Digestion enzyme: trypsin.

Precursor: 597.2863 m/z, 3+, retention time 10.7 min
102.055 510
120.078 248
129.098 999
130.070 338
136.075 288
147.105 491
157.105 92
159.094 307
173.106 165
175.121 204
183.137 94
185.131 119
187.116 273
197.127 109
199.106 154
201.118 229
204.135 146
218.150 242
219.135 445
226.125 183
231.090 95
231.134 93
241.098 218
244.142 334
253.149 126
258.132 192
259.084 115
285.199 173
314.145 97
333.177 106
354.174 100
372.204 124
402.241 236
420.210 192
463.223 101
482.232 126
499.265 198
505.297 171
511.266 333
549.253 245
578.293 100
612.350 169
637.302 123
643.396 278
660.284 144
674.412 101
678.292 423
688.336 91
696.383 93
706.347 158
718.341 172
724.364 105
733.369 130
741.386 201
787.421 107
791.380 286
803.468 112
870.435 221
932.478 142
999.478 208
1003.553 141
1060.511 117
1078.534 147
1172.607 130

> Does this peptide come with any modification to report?
No modification to report.

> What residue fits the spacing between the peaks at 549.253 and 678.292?
With a residue mass of 129.043, glutamate (E) matches the gap of 129.039.

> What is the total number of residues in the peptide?
A total of 15 residues.

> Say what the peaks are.
y2 218.150 | y3 333.177 | y4 420.210 | y5 549.253 | y6 678.292 | y7 791.380 | b4 499.265 | b5 612.350 | b6 741.386 | b7 870.435 | b8 999.478 | y6-H2O 660.284 | b3-NH3 354.174 | b4-NH3 482.232 | b6-NH3 724.364 | Imm-E 102.055

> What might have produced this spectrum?
1) KNQQLEEELEESDAK | 99%

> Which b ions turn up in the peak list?
b4, b5, b6, b7 and b8.